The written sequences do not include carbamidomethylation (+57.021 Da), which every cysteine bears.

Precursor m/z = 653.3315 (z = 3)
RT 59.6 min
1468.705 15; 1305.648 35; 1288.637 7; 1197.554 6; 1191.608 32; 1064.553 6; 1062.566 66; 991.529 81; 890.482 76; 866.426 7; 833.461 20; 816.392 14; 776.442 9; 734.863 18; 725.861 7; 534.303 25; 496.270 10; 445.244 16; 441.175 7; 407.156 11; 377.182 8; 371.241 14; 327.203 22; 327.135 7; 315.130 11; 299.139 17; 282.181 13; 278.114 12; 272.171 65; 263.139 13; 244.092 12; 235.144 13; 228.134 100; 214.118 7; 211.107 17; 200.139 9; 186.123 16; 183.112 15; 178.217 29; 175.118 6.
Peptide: INVYYNEATGGK(gg)YVPR - 99%
Modifications: a diglycine remnant of ubiquitin on K12 | Elemental formula: C88H132N24O27 | Theoretical neutral mass: 1956.9694 Da | Precursor error: +1.7 ppm | Matched intensity: 89% | From protein: Tubulin beta-4B chain (TUBB4B, P68371) | Residues: 47-62 | Protein's organism: Homo sapiens | Neutral mass: 1956.973 Da | Order not shown by the fragments: I1-N2
Fragment matches: y1 at 175.12, y3++ at 186.12, a2 at 200.14, b2-NH3 at 211.11, internal-NV at 214.12, b2 at 228.13, internal-VY-CO at 235.14, internal-NE at 244.09, internal-VY at 263.14, y2 at 272.17, internal-YN at 278.11, internal-YY-CO at 299.14, internal-NEA at 315.13, internal-YY at 327.14, b3 at 327.20, y3 at 371.24, internal-NVY at 377.18, internal-YNE at 407.16, internal-YYN at 441.18, y8++ at 496.27, y4 at 534.30, y12-H2O++ at 725.86, y12++ at 734.86, y5 at 776.44, y13++ at 816.39, y6 at 833.46, y7 at 890.48, y8 at 991.53, y9 at 1062.57, y10 at 1191.61, y11 at 1305.65, y12 at 1468.71

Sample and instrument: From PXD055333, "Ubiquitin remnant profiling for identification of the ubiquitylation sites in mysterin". The sample is from Homo sapiens. The study maps ubiquitylation sites in the ubiquitin ligase mysterin by ubiquitin remnant (K-ε-GG) profiling. HEK293T cells transiently expressed FLAG-tagged wild-type mysterin or its RING finger, RZ finger, ATPase, or combined mutants, or an empty mock control, each in duplicate. The sample: strain: HEK293T; material: cells; genotype: mysterin RING finger and ATPase mutant (H4014N/K2426A/K2775A) overexpression; extract: K-ε-GG ubiquitin remnant peptide enrichment. The digest was prepared with trypsin. Acquisition details: instrument Orbitrap Fusion Lumos, fragmentation HCD.